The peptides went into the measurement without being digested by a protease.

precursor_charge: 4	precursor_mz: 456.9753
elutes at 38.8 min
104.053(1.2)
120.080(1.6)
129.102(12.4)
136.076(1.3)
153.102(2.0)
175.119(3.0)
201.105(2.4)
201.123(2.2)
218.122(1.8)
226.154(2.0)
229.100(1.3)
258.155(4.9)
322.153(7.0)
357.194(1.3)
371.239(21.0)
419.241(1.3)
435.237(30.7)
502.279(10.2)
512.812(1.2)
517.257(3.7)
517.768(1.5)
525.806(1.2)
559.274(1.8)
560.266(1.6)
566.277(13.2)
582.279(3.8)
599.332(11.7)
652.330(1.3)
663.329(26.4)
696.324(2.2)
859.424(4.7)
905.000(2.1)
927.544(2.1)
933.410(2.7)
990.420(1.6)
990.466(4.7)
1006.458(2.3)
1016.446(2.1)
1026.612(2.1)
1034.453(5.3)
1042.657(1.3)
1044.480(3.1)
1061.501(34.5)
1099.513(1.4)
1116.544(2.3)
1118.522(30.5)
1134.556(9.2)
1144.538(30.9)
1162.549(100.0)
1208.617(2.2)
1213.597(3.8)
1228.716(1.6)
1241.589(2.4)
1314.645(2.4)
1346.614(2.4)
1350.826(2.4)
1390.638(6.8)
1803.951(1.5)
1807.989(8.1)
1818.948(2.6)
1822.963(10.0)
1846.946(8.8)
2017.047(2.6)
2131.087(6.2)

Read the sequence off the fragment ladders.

The precursor m/z of 456.9753 at charge 4+ translates to a neutral mass of 1823.872 Da.

Here is the y series, read from the C-terminus and starting from water plus a proton (19.018):
y1 175.119: +156.101 = R
y2 322.153: +147.034 = M(+15.99)
y3 435.237: +113.084 = L/I
y4 566.277: +131.040 = M
y5 663.329: +97.052 = P
The gap from the last y ion to the whole peptide (MH+) is 1161.55, which corresponds to an unread stretch

b ions in order from the N-terminus, measured from a proton (1.007):
b2 226.154: +225.147 = possibly K + P (order not shown)
b3 357.194: +131.040 = M
b(n) 859.424: +502.230 = an unread stretch
b(n) 990.466: +131.042 = M
b(n) 1061.501: +71.035 = A
b(n) 1162.549: +101.048 = T
b(n) 1390.638: +228.089 = possibly M + P, or N + N (order not shown)
Taking water and the last b ion from MH+ leaves 416.23 = an unread stretch

Combined: (225.147 Da)M(502.230 Da)MATPMLM(+15.99)R. These steps give only the mass of each gap. Mass does not tell L from I, so L stands for either.

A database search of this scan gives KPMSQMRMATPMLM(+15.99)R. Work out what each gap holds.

225.147 Da is KP, whose residues add up to 225.148.
502.230 Da is SQMR, whose residues add up to 502.232.
Its calculated mass is 1823.870 Da, and the precursor gives 1823.872.

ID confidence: 0.99
Peak assignments: imm(M) 104.053, y1 175.119, internal-PM-CO 201.105, y3 2+ 218.122, b2 226.154, internal-PM 229.100, y2-CH4SO 258.155, y2 322.153, b3 357.194, y3-CH4SO 371.239, y3 435.237, y4-CH4SO 502.279, y4 566.277, y5-CH4SO 599.332, y5 663.329, b7 859.424, b8 990.466, b9-NH3 1044.480, b9 1061.501, a10 1134.556, b10-H2O 1144.538, b10 1162.549, b11-H2O 1241.589, b12 1390.638